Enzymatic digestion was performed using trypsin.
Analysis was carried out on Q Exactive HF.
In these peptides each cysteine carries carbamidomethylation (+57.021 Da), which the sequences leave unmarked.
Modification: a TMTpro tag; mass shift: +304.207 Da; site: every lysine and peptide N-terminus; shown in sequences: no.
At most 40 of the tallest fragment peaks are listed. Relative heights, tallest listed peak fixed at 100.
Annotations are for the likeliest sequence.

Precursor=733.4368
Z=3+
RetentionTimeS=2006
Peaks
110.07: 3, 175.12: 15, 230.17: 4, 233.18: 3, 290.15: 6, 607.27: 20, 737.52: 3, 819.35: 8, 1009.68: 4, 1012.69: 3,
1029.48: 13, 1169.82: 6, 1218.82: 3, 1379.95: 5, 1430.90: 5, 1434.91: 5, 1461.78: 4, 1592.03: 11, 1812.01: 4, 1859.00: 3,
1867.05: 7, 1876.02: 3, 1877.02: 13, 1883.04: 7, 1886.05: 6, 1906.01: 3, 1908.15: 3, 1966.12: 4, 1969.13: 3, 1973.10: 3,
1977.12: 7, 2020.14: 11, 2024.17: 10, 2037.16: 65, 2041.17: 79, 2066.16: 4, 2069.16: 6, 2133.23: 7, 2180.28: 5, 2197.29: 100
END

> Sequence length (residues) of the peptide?
Its length is 11 residues.

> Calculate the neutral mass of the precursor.
Using (m/z − 1.00728) × 3, the mass is 2197.289 Da.

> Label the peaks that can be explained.
y1 (175.12), y2 (290.15), y5 (607.27), b1 (737.52), y7 (819.35), y9 (1029.48), b2 (1169.82), b4 (1379.95), y10 (1461.78), b6 (1592.03), b10 (2024.17)

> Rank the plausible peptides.
KKPLPDTSEDR
Probability correct: 0.99

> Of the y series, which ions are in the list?
y1, y2, y5, y7, y9 and y10.

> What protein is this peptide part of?
Striatin (Strn, P70483), residues 269 to 279 (not unique: other genes encoding it, 1).

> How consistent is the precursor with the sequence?
The calculated m/z is 733.4369, so the error is -0.1 ppm.

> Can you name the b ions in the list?
b1, b2, b4, b6 and b10.